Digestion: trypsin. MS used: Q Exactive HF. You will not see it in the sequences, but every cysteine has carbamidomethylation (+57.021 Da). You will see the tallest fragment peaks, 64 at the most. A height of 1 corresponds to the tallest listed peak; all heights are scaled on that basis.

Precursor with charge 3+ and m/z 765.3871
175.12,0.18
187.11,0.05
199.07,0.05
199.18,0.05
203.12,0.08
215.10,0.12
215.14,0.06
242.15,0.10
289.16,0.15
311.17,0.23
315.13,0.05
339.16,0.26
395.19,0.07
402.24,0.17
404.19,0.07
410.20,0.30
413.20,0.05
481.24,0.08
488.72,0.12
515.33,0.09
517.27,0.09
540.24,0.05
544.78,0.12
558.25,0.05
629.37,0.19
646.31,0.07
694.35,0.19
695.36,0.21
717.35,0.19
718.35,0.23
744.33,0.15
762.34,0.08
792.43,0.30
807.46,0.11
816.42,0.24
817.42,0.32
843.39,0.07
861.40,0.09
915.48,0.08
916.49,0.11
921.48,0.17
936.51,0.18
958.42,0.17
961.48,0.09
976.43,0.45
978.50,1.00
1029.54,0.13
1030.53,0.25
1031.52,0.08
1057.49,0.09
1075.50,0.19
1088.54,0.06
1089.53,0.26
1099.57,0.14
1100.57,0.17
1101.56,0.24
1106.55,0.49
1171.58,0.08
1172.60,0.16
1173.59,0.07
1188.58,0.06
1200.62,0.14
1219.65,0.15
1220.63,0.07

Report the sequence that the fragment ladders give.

Since the precursor at m/z 765.3871 has charge 3+, its neutral mass is 2293.139 Da.

y-ion series, C-terminus onward, starting at 19.018 (water plus a proton):
y1 175.12: +156.10 = R
y2 289.16: +114.04 = N
y3 402.24: +113.08 = L/I
y4 515.33: +113.09 = L/I
y5 629.37: +114.04 = N
y6 792.43: +163.06 = Y
y7 921.48: +129.05 = E
y8 978.50: +57.02 = G
y9 1106.55: +128.05 = Q
y10 1219.65: +113.10 = L/I
Subtracting the last y ion from MH+: 1074.50 = a gap, not read here

b-ion series, N-terminus onward, starting at 1.007 (a proton):
b ion 315.13: +314.12 = perhaps Q + W (order unknown)
b ion 558.25: +243.12 = perhaps D + K, or G + W, or R + S (order unknown)
b ion 762.34: +204.09 = perhaps F + G (order unknown)
b ion 861.40: +99.06 = V
b ion 976.43: +115.03 = D
b ion 1075.50: +99.07 = V
b ion 1188.58: +113.08 = L/I

Putting the steps together: [314.12 Da][243.12 Da][204.09 Da]VDVLQGEYNLLNR. This is not a full sequence. L stands for leucine or isoleucine, which have the same mass.

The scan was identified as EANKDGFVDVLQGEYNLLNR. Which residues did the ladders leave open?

- EAN: calculated 314.123, observed 314.12
- KD: calculated 243.122, observed 243.12
- GF: calculated 204.090, observed 204.09
The whole peptide comes to 2293.134 Da, against 2293.139 measured.

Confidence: very high
Peak labels:
| m/z | ion |
|---|---|
| 175.12 | y1 |
| 187.11 | int VD-CO |
| 215.10 | int VD |
| 242.15 | int LQ |
| 289.16 | y2 |
| 315.13 | b3 |
| 402.24 | y3 |
| 481.24 | y8-NH3^2 |
| 488.72 | b9^2 |
| 515.33 | y4 |
| 540.24 | b5-H2O |
| 544.78 | y9-H2O^2 |
| 558.25 | b5 |
| 629.37 | y5 |
| 744.33 | b7-H2O |
| 762.34 | b7 |
| 792.43 | y6 |
| 843.39 | b8-H2O |
| 861.40 | b8 |
| 921.48 | y7 |
| 958.42 | b9-H2O |
| 961.48 | y8-NH3 |
| 976.43 | b9 |
| 978.50 | y8 |
| 1057.49 | b10-H2O |
| 1075.50 | b10 |
| 1088.54 | y9-H2O |
| 1089.53 | y9-NH3 |
| 1106.55 | y9 |
| 1188.58 | b11 |
| 1219.65 | y10 |